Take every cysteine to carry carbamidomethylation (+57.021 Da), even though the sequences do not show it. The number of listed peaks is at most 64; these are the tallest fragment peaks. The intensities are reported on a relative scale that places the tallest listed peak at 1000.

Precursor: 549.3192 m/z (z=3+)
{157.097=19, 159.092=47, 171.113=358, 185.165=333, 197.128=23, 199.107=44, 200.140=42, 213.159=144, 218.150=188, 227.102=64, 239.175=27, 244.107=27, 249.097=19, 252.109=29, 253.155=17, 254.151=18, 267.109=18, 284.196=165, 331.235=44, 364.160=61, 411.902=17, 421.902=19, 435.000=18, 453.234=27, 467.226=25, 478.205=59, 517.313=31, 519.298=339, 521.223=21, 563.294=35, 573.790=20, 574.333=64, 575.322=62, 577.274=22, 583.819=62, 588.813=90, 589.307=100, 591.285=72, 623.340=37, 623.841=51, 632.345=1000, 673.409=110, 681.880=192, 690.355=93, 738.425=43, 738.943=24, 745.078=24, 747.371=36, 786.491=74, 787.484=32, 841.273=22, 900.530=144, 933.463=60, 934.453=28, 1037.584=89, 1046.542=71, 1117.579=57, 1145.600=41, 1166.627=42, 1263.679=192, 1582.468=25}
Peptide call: AVIVPEHNIVGWLAK 99%
Calculated monoisotopic mass: 1644.9352 Da
Precursor error: +0.4 ppm
Bond coverage: 12 of 14
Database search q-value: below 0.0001
Neutral mass: 1644.936 Da
Order not fixed by the main ion series: A1-V2, A14-K15
Annotation:
{157.097=19 int VG, 159.092=47 W immonium, 171.113=358 b2, 185.165=333 int VI-CO, 197.128=23 int VP, 199.107=44 int PE-CO, 200.140=42 y2-H2O, 213.159=144 int VI, 218.150=188 y2, 227.102=64 int PE, 239.175=27 ?, 244.107=27 int GW, 249.097=19 int EH-H2O, 252.109=29 int HN, 253.155=17 ?, 254.151=18 ?, 267.109=18 int EH, 284.196=165 b3, 331.235=44 y3, 364.160=61 int PEH, 411.902=17 ?, 421.902=19 ?, 435.000=18 ?, 453.234=27 ?, 467.226=25 ?, 478.205=59 int PEHN, 517.313=31 y4, 519.298=339 y9++, 521.223=21 ?, 563.294=35 ?, 573.790=20 ?, 574.333=64 y5, 575.322=62 ?, 577.274=22 ?, 583.819=62 y10++, 588.813=90 ?, 589.307=100 ?, 591.285=72 int PEHNI, 623.340=37 y11-H2O++, 623.841=51 y11-H2O++ iso1, 632.345=1000 y11++, 673.409=110 y6, 681.880=192 y12++, 690.355=93 int PEHNIV, 738.425=43 y13++, 738.943=24 ?, 745.078=24 ?, 747.371=36 ?, 786.491=74 y7, 787.484=32 ?, 841.273=22 ?, 900.530=144 y8, 933.463=60 ?, 934.453=28 ?, 1037.584=89 y9, 1046.542=71 ?, 1117.579=57 ?, 1145.600=41 ?, 1166.627=42 y10, 1263.679=192 y11, 1582.468=25 ?}

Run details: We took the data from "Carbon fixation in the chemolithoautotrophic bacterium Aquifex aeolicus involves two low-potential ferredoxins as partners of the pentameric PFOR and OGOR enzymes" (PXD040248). Sample source (organism): Aquifex aeolicus. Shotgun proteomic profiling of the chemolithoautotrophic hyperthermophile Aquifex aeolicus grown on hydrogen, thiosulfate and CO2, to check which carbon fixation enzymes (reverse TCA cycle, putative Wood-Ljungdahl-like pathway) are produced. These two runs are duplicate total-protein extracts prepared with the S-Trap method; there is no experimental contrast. The sample: strain: VF5; material: cells; medium: SME mineral medium with H2/CO2 and thiosulfate; time: late exponential phase; extract: soluble fraction. enzyme=trypsin. Fragment spectra were generated by HCD and measured on Q Exactive.